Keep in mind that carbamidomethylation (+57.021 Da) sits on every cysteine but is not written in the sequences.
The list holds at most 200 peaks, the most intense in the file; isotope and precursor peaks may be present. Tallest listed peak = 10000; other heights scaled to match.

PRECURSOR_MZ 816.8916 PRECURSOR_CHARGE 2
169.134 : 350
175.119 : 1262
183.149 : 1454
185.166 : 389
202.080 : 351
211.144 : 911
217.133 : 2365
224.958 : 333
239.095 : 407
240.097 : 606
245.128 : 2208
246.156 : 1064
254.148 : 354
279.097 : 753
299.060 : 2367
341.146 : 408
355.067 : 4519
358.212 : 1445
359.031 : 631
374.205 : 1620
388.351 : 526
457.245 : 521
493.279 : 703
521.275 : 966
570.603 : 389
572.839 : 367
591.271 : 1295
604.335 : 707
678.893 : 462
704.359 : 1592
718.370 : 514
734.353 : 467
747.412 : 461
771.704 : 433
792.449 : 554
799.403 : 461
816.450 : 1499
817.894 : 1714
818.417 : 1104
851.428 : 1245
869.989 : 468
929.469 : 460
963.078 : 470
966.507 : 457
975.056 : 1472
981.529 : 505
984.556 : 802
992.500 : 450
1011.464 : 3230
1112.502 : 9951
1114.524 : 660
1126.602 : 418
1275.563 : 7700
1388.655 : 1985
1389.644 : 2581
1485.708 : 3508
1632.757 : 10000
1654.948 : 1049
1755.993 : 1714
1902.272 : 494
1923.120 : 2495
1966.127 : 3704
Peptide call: FPLYTCFLSEEAR (99%)
Modified residues: only the fixed ones; Precursor mass error: +2.0 ppm; Cleavages seen: 10 of 12; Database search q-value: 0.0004; Protein: Arginine N-succinyltransferase subunit beta (aruG, P80358); Location: 208-220; Organism: Pseudomonas aeruginosa; Order not fixed by the main ion series: S9-E11
Fragment annotation:
175.119: y1 +R
246.156: y2 +A
591.271: y5 +SEE
704.359: y6 +L
851.428: y7 +F
1011.464: y8 +C
1112.502: y9 +T
1275.563: y10 +Y
1388.655: y11 +L
1485.708: y12 +P
245.128: b2 +FP
358.212: b3 +L
521.275: b4 +Y
734.353: y12-H2O 2+
217.133: a2
493.279: a4
183.149: PL-CO internal
211.144: PL internal
374.205: PLY internal

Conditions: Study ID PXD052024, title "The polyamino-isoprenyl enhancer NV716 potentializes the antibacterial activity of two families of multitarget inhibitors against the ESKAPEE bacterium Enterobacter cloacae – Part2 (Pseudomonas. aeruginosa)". Source species: Pseudomonas aeruginosa BWHPSA046. Sample conditions: strain: PAO1; material: total cell lysate; extract: streptavidin enrichment of desthiobiotin-clicked proteins. Protease used: trypsin. Data were collected on Q Exactive Plus. Multiply charged fragments may be listed at their singly charged m/z, since the data were charge-deconvoluted.